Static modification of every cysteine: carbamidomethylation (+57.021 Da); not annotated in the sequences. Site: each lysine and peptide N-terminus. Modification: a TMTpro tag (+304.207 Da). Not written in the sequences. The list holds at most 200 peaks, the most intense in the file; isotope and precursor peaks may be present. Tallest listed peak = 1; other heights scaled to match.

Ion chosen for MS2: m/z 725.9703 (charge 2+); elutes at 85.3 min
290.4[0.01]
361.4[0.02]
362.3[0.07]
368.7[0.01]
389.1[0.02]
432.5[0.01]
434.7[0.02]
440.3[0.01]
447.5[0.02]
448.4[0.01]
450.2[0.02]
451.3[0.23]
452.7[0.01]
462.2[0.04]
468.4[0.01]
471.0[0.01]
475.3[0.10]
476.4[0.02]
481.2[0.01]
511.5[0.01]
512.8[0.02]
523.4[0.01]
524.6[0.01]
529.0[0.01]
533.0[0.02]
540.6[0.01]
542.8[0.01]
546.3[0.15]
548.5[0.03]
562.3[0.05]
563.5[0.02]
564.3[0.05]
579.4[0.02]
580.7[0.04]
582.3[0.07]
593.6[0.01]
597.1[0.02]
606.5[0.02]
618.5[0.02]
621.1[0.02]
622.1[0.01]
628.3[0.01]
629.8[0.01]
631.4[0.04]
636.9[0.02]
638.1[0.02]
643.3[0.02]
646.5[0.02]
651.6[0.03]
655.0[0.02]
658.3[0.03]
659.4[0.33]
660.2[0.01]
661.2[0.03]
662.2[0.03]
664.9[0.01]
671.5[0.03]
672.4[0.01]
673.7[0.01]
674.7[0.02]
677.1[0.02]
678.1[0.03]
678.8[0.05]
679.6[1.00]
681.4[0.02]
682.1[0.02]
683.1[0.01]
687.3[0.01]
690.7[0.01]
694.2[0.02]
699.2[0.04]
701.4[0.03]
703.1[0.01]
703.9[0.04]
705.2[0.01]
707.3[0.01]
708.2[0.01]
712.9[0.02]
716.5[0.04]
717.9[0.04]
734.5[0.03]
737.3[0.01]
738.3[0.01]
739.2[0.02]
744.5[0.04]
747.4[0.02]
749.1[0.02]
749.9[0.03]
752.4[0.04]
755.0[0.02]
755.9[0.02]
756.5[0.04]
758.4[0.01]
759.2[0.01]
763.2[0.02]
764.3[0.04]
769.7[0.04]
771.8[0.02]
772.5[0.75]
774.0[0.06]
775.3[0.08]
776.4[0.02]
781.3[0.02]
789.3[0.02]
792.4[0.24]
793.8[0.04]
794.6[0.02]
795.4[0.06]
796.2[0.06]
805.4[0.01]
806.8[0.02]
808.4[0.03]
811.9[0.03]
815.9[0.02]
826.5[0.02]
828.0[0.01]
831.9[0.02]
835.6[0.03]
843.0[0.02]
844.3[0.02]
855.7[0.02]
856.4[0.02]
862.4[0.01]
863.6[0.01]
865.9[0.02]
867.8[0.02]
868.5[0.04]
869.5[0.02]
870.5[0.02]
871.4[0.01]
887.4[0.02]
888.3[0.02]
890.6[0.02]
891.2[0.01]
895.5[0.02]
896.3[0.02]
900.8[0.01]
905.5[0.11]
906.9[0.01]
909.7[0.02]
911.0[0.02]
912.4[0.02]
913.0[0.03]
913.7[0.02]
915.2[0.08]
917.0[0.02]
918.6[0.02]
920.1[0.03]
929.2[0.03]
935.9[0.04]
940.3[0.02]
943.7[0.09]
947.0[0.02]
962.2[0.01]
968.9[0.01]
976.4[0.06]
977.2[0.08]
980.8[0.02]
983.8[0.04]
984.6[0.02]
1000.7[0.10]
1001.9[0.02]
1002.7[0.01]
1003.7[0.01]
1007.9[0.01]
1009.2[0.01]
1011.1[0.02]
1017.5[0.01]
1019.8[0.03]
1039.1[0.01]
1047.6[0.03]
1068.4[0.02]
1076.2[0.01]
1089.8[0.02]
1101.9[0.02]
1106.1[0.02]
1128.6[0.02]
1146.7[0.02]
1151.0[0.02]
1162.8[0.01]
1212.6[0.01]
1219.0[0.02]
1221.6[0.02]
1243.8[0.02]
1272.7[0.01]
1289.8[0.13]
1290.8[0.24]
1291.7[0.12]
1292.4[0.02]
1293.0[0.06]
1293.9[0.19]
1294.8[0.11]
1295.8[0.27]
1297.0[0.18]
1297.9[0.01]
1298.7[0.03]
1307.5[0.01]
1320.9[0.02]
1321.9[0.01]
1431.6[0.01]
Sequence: GIAIIPMK (confidence 99%)
PTMs: only the fixed ones | Molecular formula: C55[13C]14H121N11[15N]4O15S | Intensity explained: 38% | Bonds covered: 7 of 7 | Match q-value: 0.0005 | Order not fixed by the main ion series: none
Labelled peaks: 362.3 -> b1 | 451.3 -> y1 | 475.3 -> b2 | 476.4 -> b2 iso1 | 546.3 -> b3 | 564.3 -> y2-H2O | 582.3 -> y2 | 659.4 -> b4 | 660.2 -> b4 iso1 | 679.6 -> y3 | 772.5 -> b5 | 792.4 -> y4 | 905.5 -> y5 | 1000.7 -> b7

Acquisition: Organism of origin: Mus musculus. Sample details: material: liver; mixed channels: liver from 8 mouse strains (129S1/SvImJ, A/J, C57BL/6J, CAST/EiJ, NOD/ShiLtJ, NZO/HlLtJ, PWK/PhJ, WSB/EiJ). The sample was digested using trypsin. Acquisition details: instrument Orbitrap Eclipse, fragmentation CID. Expect fragment mass errors of up to 0.5 m/z.